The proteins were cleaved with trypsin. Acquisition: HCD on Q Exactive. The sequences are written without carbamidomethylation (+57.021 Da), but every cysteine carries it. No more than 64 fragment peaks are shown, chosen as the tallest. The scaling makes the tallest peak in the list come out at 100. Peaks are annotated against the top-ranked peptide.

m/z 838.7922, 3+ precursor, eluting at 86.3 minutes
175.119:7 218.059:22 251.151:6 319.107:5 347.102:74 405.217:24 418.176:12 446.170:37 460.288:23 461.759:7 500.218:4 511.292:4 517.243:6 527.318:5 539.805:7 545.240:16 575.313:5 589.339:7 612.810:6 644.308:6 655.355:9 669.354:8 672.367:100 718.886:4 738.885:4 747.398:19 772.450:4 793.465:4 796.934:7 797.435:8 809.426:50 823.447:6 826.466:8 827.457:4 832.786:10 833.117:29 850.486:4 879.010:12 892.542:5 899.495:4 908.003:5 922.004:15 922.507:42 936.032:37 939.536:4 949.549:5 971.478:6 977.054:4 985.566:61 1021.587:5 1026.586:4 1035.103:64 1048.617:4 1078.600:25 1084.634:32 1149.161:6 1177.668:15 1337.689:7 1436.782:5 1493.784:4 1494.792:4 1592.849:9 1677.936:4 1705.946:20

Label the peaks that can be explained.
y1 (175.12) | y4 (460.29) | y5 (575.31) | y6 (672.37) | y7 (809.43) | y7++ (405.22) | y8 (922.51) | y8++ (461.76) | y9 (1021.59) | y9++ (511.29) | y10 (1078.60) | y10++ (539.81) | y11 (1177.67) | y11++ (589.34) | y15++ (772.45) | y17++ (879.01) | y18++ (936.03) | y19++ (985.57) | y20++ (1035.10) | y21++ (1084.63) | y22++ (1149.16) | b2 (218.06) | b3 (347.10) | b4 (446.17) | b5 (545.24) | b6 (644.31) | b9 (971.48) | b12++ (612.81) | b13 (1337.69) | b13++ (669.35) | b14 (1436.78) | b14++ (718.89) | b15 (1493.78) | b15++ (747.40) | b16 (1592.85) | b16++ (796.93) | b17 (1705.95) | b18++ (922.00) | y19-NH3++ (977.05) | y20-NH3++ (1026.59) | b15-NH3++ (738.89) | a3 (319.11) | a4 (418.18) | a5 (517.24) | a17 (1677.94) | precursor-H2O+++ (832.79) | precursor-NH3+++ (833.12) | int. LH (251.15) | b16++ iso1 (797.44) | b15 iso1 (1494.79)

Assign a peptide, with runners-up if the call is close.
CGEVVVNGRPVGIVGVLHPDVVSR [99%]

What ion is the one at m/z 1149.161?
m/z 1149.161 is identified as y22++, representing the last 22 residues (EVVVNGRPVGIVGVLHPDVVSR), charge 2+.

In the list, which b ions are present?
b2, b3, b4, b5, b6, b9, b12, b13, b14, b15, b16, b17 and b18.

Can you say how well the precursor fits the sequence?
That is an error of +0.4 ppm, since the calculated m/z is 838.7918.

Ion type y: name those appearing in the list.
y1, y4, y5, y6, y7, y8, y9, y10, y11, y15, y17, y18, y19, y20, y21 and y22.